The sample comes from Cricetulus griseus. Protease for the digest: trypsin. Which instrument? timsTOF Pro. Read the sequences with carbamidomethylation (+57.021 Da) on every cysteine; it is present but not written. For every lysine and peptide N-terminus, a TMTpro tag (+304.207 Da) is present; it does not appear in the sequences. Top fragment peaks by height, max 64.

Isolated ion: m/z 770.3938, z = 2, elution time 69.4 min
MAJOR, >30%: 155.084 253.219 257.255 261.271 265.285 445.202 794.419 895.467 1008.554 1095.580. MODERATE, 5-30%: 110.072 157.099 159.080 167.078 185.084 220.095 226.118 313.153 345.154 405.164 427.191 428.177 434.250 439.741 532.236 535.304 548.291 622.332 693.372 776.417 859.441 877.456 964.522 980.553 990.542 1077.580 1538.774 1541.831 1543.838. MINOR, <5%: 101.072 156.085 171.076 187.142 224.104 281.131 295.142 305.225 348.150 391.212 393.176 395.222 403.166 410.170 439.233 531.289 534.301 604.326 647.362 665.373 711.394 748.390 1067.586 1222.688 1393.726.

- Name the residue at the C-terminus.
  Asparagine (N)

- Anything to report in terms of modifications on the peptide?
  No reportable modification.

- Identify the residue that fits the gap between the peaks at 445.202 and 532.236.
  They sit 87.034 apart, and that matches serine (S) (residue mass 87.032).

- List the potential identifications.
  1. ETSATTLSPGASN | 99%

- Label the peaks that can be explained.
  {"y2 +SN": 220.10, "y4 +GA": 348.15, "y5 +P": 445.20, "y6 +S": 532.24, "b1 +E": 434.25, "b2 +T": 535.30, "b3 +S": 622.33, "b4 +A": 693.37, "b5 +T": 794.42, "b6 +T": 895.47, "b7 +L": 1008.55, "b8 +S": 1095.58, "y5-H2O": 427.19, "y5-NH3": 428.18, "b3-H2O": 604.33, "b5-H2O": 776.42, "b6-H2O": 877.46, "b7-H2O": 990.54, "b8-H2O": 1077.58, "a4": 665.37, "a7": 980.55, "a8": 1067.59, "int(PGA)": 226.12}